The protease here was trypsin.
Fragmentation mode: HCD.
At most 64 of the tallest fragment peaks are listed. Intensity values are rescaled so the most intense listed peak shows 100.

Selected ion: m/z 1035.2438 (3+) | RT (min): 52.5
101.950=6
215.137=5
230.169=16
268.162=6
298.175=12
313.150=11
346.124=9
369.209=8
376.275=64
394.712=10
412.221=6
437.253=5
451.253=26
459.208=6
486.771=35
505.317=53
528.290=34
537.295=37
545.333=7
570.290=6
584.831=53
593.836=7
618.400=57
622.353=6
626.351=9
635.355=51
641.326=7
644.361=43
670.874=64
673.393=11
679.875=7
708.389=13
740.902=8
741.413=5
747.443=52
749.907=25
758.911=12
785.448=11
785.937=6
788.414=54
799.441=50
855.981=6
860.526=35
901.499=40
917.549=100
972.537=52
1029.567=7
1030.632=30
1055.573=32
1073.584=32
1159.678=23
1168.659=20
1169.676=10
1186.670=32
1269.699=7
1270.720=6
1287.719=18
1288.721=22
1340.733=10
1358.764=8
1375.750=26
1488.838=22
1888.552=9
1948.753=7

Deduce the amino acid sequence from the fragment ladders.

A precursor at m/z 1035.2438 with charge 3+ means a neutral mass of 3102.710 Da.

y ladder from the C-terminus, baseline water + proton = 19.018:
y1 376.275: +357.257 = K(+229.16)
y2 505.317: +129.042 = E
y3 618.400: +113.083 = L/I
y4 747.443: +129.043 = E
y5 860.526: +113.083 = L/I
y6 917.549: +57.023 = G
y7 1030.632: +113.083 = L/I
y8 1159.678: +129.046 = E
y9 1288.721: +129.043 = E
y10 1375.750: +87.029 = S
y11 1488.838: +113.088 = L/I
Interval from the last y ion to the full peptide (MH+): 1614.88 = a stretch that the mass alone does not identify

b ions read from the N-terminal end; the starting point is a proton (1.007):
b? 545.333: +544.326 = a stretch that the mass alone does not identify
b? 673.393: +128.060 = Q
b? 788.414: +115.021 = D
b? 901.499: +113.085 = L/I
b? 972.537: +71.038 = A
b? 1073.584: +101.047 = T
b? 1186.670: +113.086 = L/I
b? 1287.719: +101.049 = T
b? 1358.764: +71.045 = A

From b 1358.764, y 1488.838 and the neutral mass: 257.12 = perhaps A + W (order unknown)

That gives <544.326>QDLATLTA<257.12>LSEELGLELEK(+229.16); these steps do not settle the rest. I and L are not distinguished.

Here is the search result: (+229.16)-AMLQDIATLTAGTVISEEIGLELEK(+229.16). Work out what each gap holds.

- (+229.16)-AML: calculated 544.325, observed 544.326
- GTV: calculated 257.138, observed 257.12
The whole peptide comes to 3102.714 Da, against 3102.710 measured.

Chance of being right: 0.90
Ion assignments:
m/z 215.14: internal TL
m/z 230.17: intact tag
m/z 346.12: internal SEE
m/z 376.28: y1
m/z 459.21: internal ISEE
m/z 505.32: y2
m/z 545.33: b3
m/z 618.40: y3
m/z 673.39: b4
m/z 747.44: y4
m/z 785.45: y12-H2O^2
m/z 785.94: y12-NH3^2
m/z 788.41: b5
m/z 860.53: y5
m/z 901.50: b6
m/z 917.55: y6
m/z 972.54: b7
m/z 1029.57: precursor-NH3^3
m/z 1030.63: y7
m/z 1055.57: b8-H2O
m/z 1073.58: b8
m/z 1159.68: y8
m/z 1168.66: b9-H2O
m/z 1186.67: b9
m/z 1269.70: b10-H2O
m/z 1270.72: y9-H2O
m/z 1287.72: b10
m/z 1288.72: y9
m/z 1340.73: b11-H2O
m/z 1358.76: b11
m/z 1375.75: y10
m/z 1488.84: y11